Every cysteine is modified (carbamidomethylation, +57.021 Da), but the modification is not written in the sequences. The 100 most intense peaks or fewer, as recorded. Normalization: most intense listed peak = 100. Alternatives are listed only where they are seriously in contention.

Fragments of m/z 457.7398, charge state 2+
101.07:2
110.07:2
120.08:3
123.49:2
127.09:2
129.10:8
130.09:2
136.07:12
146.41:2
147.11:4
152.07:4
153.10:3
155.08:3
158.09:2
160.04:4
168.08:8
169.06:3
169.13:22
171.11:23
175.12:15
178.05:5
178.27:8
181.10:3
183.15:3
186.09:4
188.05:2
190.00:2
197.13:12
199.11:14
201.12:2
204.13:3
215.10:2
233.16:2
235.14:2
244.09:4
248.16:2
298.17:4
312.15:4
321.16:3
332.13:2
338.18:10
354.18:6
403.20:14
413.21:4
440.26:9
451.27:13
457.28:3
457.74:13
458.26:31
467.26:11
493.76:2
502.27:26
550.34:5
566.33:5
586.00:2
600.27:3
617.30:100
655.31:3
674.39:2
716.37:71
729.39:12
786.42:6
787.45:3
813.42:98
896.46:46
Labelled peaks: 175.12 y(1), 403.20 y(3), 502.27 y(4), 617.30 y(5), 716.37 y(6), 813.42 y(7), 199.11 b(2), 298.17 b(3), 413.21 b(4), 158.09 y(1)-NH3, 600.27 y(5)-NH3, 181.10 b(2)-H2O, 171.11 a(2), 457.74 precursor(2+), 169.13 int PV-CO, 197.13 int PV, 215.10 int VD, 312.15 int PVD
Sequence: TPVDVNNR, almost certain, 99%
Modified residues: none
Elemental formula: C37H63N13O14
Monoisotopic mass: 913.4617 Da
Precursor mass error: +3.6 ppm
Matched intensity: 61%
Bonds covered: 6 of 7
Neutral mass: 913.465 Da

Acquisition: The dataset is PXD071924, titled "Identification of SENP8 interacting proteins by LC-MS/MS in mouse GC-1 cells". The sample analysed here came from Mus musculus. Conditions of this sample: strain: GC-1 spermatogonial cell line; material: cell lysate; genotype: Flag-SENP8 overexpression; extract: anti-Flag immunoprecipitation, in-gel digest. Protease for the digest: trypsin. Note that the instrument was Orbitrap Fusion Lumos. Fragment peaks have been charge-reduced to 1+ wherever their charge could be determined.